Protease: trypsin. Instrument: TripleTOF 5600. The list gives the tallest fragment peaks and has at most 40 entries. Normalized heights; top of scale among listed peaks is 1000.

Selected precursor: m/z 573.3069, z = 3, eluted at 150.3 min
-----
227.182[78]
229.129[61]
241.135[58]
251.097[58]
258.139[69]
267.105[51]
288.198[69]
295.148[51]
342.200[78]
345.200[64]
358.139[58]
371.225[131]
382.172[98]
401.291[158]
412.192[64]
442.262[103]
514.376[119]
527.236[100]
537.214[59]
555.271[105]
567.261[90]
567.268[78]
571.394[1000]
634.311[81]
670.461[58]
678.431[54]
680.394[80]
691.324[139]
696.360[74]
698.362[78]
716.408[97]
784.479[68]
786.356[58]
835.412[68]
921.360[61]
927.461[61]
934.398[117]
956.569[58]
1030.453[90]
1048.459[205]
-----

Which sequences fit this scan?
ILDYGEAGDNVGLLLR [99%]

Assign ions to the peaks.
288.198 y2, 342.200 b3, 401.291 y3, 514.376 y4, 571.394 y5, 670.461 y6, 691.324 b6, 934.398 b9, 956.569 y9, 1030.453 b10-H2O, 1048.459 b10

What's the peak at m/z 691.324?
m/z 691.324, ion b6, the first 6 residues (ILDYGE), charge 1+.

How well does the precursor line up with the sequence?
The expected m/z is 573.3088, making the error -3.4 ppm.

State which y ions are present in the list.
y2, y3, y4, y5, y6 and y9.

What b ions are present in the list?
b3, b6, b9 and b10.